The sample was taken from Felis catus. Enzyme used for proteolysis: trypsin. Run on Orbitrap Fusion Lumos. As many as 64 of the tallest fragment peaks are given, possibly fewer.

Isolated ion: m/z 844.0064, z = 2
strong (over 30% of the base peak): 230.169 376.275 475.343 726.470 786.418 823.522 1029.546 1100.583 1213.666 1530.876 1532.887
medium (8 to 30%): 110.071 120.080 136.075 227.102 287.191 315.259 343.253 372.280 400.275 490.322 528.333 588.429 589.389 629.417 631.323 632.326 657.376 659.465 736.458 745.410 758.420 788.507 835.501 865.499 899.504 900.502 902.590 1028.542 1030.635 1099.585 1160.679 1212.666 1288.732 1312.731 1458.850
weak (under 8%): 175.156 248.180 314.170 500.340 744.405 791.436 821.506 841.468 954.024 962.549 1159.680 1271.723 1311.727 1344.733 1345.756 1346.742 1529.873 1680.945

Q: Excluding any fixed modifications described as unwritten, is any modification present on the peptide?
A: Yes, this peptide carries a TMT 6/10/11-plex tag on the N-terminus and a TMT 6/10/11-plex tag on K11.

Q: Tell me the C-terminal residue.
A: Lysine, symbol K.

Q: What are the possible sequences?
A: [TMT6plex]-GIQEEIEALVK[TMT6plex]
P(correct): 0.99
Could also be: -

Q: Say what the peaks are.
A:
230.169 → whole tag
287.191 → b1
314.170 → internal-IEA
372.280 → a2
376.275 → y1
400.275 → b2
475.343 → y2
500.340 → a3
528.333 → b3
588.429 → y3
657.376 → b4
659.465 → y4
758.420 → a5
786.418 → b5
788.507 → y5
899.504 → b6
1028.542 → b7
1029.546 → b7 isotope
1030.635 → y7
1099.585 → b8
1159.680 → y8
1212.666 → b9
1311.727 → b10

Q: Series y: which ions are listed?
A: y1, y2, y3, y4, y5, y7 and y8.

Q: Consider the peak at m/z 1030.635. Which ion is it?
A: It is y7 at m/z 1030.635: the last 7 residues (EIEALVK), charge 1+.

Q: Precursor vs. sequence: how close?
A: Theory gives m/z 844.0057; the error is then +0.8 ppm.

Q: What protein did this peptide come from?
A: Dihydropyrimidinase-related protein 2 (DPYSL2, A0ABI7XY36), residues 252 to 262.